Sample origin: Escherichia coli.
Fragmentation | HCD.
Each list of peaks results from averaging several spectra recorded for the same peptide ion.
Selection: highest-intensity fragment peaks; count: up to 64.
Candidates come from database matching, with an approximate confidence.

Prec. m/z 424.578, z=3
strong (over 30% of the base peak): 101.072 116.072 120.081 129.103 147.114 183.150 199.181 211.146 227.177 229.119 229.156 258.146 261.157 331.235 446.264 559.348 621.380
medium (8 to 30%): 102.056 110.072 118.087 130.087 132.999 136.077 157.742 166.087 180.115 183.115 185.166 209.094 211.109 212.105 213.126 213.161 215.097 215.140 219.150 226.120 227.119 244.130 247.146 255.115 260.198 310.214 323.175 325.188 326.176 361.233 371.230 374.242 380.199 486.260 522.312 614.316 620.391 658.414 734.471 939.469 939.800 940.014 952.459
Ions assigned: y1 (147.114), y2 (260.198), y3 (331.235), y4 (446.264), y5 (559.348), y6 (658.414), b3 (258.146), b4 (371.230), b5 (486.260), b6 (614.316), y1-H2O (129.103), y1-NH3 (130.087), imm Q (101.072)
Ranked matches: {"TGVLDQVLDALK": "very strong, 99%"}
Modified residues: none | Chemical formula: C56H98N14O19 | Theoretical neutral mass: 1270.7133 Da | Share of listed intensity explained: 27% | Order not fixed by the main ion series: T1-V3